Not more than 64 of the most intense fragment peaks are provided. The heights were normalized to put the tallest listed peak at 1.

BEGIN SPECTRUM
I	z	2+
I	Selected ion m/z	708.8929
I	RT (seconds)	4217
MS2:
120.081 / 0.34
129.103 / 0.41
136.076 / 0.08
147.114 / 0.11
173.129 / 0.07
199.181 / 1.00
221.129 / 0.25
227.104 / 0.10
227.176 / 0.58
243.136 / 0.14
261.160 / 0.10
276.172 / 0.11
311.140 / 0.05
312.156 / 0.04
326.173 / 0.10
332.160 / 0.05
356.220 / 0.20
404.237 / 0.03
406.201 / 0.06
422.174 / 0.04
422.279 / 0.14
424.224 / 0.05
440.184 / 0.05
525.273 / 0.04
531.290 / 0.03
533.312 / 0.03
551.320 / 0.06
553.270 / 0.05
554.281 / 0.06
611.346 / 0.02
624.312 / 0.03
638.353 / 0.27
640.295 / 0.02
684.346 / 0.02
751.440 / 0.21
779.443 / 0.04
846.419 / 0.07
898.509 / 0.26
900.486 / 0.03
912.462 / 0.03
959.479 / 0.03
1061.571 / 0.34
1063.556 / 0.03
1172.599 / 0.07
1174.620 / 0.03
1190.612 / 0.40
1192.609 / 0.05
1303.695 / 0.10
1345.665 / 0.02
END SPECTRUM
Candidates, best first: {"ILEYFISEFKK": 0.99}
Protein match: Heat shock protein 70 (PF3D7_1134000, Q8II24)
Location: 270-280
Taxon: Plasmodium falciparum
What each peak is:
120.08: imm F
129.10: y1-18
136.08: imm Y
147.11: y1
199.18: a2
227.18: b2
243.14: internal LE
261.16: internal FI
276.17: internal FK
311.14: internal YF
356.22: b3
406.20: internal LEY
422.17: internal EYF-18
422.28: y3
424.22: internal YFI
440.18: internal EYF
531.29: y8^2
533.31: y4-18
551.32: y4
553.27: internal LEYF
638.35: y5
751.44: y6
779.44: b6
898.51: y7
1061.57: y8
1172.60: y9-18
1190.61: y9
1303.70: y10

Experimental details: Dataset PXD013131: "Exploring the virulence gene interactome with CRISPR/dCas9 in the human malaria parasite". This one is from Plasmodium falciparum 3D7. Digestion of the proteins employed trypsin. Instrument: Q Exactive HF-X, HCD.